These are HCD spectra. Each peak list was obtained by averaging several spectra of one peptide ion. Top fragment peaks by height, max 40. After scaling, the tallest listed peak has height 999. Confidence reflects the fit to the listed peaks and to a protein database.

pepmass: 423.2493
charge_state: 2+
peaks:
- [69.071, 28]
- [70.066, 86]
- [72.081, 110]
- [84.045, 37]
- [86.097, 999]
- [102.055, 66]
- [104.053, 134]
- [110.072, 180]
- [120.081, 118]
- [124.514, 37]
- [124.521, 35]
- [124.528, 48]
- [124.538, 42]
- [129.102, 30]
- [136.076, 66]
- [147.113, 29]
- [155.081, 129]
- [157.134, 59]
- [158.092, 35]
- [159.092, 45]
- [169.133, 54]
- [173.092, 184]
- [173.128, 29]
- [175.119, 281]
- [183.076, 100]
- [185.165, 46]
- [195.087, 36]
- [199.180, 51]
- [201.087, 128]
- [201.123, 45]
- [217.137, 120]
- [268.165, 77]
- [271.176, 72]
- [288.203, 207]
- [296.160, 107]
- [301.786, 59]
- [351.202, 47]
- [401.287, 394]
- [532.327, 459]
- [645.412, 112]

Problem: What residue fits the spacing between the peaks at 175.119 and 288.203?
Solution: Between the peaks lies a gap of 113.084, matching leucine or isoleucine (L/I), for which the residue mass is 113.084.

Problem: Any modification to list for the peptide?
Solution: No, none.

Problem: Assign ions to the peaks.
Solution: 86.10 -> imm. L/I; 532.33 -> y4; 401.29 -> y3; 175.12 -> y1; 288.20 -> y2; 173.09 -> a2; 104.05 -> imm. M; 201.09 -> b2; 645.41 -> y5; 296.16 -> b3-H2O; 183.08 -> b2-H2O; 271.18 -> y2-NH3; 102.06 -> a1; 84.05 -> imm. E-H2O; 158.09 -> y1-NH3

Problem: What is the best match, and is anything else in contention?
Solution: EAIMLLR [99%]

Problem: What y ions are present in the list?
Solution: y1, y2, y3, y4 and y5.

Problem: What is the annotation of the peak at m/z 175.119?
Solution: m/z 175.119 corresponds to y1, i.e. the last residue (R), charge 1+.